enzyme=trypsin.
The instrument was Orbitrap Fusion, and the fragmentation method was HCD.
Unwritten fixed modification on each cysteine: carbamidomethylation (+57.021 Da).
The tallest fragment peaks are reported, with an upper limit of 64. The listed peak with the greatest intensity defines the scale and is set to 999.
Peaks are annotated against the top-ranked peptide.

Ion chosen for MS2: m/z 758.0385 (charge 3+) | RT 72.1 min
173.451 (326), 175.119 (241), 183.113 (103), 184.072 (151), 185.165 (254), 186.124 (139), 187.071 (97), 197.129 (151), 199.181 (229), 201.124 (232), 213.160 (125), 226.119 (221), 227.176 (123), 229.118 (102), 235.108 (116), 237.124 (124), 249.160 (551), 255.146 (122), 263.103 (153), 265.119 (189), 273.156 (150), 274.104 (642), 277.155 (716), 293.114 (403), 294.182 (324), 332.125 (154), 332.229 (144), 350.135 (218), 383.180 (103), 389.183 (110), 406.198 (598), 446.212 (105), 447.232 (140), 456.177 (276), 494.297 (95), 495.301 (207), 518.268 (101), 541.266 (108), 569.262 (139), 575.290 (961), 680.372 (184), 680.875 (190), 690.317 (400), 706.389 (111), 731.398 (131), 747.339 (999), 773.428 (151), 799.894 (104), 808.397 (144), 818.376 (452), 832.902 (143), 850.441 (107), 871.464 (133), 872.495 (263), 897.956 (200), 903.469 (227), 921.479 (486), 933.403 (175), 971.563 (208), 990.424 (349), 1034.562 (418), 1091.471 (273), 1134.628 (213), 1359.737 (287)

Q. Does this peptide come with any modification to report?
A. Yes. To report: deamidation on N17.

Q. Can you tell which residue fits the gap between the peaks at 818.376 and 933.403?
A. The two peaks differ by 115.027; this matches aspartate (D), residue mass 115.027.

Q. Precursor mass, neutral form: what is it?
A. Multiplying (m/z − 1.00728) by 3 gives a neutral mass of 2271.094 Da.

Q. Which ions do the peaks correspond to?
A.
y1+ +R: 175.12
y4+ +SNA: 447.23
y5+ +A: 518.27
y6+ +G: 575.29
y7+ +N(deam): 690.32
y8+ +G: 747.34
y9+ +A: 818.38
y10+ +D: 933.40
y11+ +G: 990.42
y12+ +T: 1091.47
b2+ +II: 227.18
b6+: 706.39
b8+ +GS: 850.44
b9+ +A: 921.48
b10+ +L: 1034.56
b9-H2O+: 903.47
a2+: 199.18
int TGD: 274.10

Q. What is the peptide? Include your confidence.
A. IIEVHNGSALFTGDAGN(deam)GASNAR - 99%

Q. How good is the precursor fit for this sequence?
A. Against the calculated m/z of 758.0366, the error is +2.5 ppm.